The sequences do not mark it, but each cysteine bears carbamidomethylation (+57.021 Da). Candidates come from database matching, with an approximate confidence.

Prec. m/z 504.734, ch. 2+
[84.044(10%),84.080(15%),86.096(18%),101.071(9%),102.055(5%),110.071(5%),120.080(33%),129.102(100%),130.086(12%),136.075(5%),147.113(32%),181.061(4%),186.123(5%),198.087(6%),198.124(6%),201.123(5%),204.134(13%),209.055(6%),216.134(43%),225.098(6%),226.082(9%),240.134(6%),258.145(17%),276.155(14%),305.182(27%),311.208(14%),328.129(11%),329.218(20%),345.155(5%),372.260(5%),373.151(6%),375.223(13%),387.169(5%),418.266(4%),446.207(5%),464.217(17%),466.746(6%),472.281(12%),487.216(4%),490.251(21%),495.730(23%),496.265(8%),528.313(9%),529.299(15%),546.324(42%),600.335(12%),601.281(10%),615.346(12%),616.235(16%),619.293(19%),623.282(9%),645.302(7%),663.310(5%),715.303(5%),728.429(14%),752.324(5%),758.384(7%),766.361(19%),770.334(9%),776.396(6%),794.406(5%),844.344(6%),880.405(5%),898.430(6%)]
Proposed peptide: QNFEDVEK (99%)
Share of listed intensity explained: 49%
Backbone bonds with an ion: 7 of 7
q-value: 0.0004
Taxon: Prevotella intermedia
Order taken from the database: none
Annotated peaks: {"147.113": "y1", "276.155": "y2", "375.223": "y3", "490.251": "y4", "619.293": "y5", "766.361": "y6", "880.405": "y7", "129.102": "y1-H2O", "130.086": "y1-NH3", "258.145": "y2-H2O", "601.281": "y5-H2O", "225.098": "b2-H2O", "226.082": "b2-NH3", "373.151": "b3-NH3", "616.235": "b5-H2O", "715.303": "b6-H2O", "844.344": "b7-H2O", "101.071": "a1", "495.730": "p-H2O²⁺", "84.044": "immonium E-H2O", "84.080": "immonium K-NH3", "102.055": "immonium E", "120.080": "immonium F"}

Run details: Organism of origin: Prevotella intermedia ATCC 25611 = DSM 20706. Recorded for this sample: strain: ATCC 25611. Proteins were subjected to digestion with trypsin. The spectra were recorded on Orbitrap Fusion Lumos.